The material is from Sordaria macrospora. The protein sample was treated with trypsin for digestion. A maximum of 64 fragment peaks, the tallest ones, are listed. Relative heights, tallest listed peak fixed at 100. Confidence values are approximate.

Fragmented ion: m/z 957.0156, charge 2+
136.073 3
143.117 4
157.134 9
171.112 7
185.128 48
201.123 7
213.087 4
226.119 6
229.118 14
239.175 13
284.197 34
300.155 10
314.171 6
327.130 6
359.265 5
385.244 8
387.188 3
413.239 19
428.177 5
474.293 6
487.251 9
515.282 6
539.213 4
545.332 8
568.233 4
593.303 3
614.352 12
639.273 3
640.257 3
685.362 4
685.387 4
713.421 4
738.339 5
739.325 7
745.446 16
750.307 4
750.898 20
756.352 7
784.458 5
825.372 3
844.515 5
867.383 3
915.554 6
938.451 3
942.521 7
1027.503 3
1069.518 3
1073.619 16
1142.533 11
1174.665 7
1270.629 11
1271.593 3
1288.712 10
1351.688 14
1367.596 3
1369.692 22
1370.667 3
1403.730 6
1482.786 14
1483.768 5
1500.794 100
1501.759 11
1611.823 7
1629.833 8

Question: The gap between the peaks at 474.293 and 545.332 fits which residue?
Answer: The peaks are 71.039 apart, matching alanine (A) with residue mass 71.037.

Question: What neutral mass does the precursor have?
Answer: 1912.017 Da [(m/z − 1.00728) × 2].

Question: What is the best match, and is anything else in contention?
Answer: IAVEPDNTGTAVSLADKVL
Match confidence: 0.99
Not ruled out: nothing close

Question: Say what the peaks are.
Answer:
int. AV-CO 143.117
a2 157.134
int. AV 171.112
b2 185.128
int. SL 201.123
int. PD 213.087
int. VE 229.118
b3 284.197
int. AVE 300.155
int. PDN 327.130
y3 359.265
a4 385.244
int. SLAD 387.188
b4 413.239
int. PDNT 428.177
y4 474.293
y5 545.332
y7 745.446
y15 2+ 750.898
y8 844.515
y9 915.554
b11 1069.518
y11 1073.619
y12 1174.665
y13 1288.712
b14-NH3 1351.688
y14 1403.730
y15-H2O 1482.786
y15-NH3 1483.768
y15 1500.794
y16-H2O 1611.823
y16 1629.833